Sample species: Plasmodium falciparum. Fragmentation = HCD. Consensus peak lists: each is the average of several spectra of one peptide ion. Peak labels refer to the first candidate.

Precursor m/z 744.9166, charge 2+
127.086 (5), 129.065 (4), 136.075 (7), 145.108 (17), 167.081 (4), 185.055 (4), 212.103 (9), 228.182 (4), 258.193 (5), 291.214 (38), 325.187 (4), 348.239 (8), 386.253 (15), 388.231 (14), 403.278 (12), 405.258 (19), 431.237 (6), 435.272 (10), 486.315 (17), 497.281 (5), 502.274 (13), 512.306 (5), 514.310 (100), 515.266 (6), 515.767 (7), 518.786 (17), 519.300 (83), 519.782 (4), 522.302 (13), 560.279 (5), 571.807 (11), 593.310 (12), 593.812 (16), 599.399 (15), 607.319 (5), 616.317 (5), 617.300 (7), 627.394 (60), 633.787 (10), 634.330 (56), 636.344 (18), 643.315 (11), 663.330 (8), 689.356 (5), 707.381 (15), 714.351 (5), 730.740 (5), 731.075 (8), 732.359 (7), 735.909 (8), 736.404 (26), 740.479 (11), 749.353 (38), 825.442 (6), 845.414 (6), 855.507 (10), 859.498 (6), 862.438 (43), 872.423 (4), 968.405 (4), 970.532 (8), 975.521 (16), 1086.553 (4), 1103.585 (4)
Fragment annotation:
291.21 y1 +K[+144.1021]
405.26 y2 +N
519.30 y3 +N
634.33 y4 +D
749.35 y5 +D
862.44 y6 +I
975.52 y7 +I
1103.59 y8 +Q
258.19 b1 +[+144.1021]-L
386.25 b2 +Q
514.31 b3 +Q
627.39 b4 +I
740.48 b5 +I
855.51 b6 +D
970.53 b7 +D
388.23 y2-NH3
502.27 y3-NH3
616.32 y4-H2O
617.30 y4-NH3
845.41 y6-NH3
1086.55 y8-NH3
607.32 y9-H2O++
497.28 b3-NH3
486.32 a3
599.40 a4
735.91 precursor-H2O++
736.40 precursor-NH3++
145.11 intact tag
Best hit: [+144.1021]-LQQIIDDNNK[+144.1021] [firm, 99%]
PTMs: an iTRAQ 4-plex tag on the N-terminus and an iTRAQ 4-plex tag on K10
Theoretical neutral mass: 1487.8187 Da
Matched intensity: 69%
Taxon: Plasmodium falciparum
Order taken from the database: none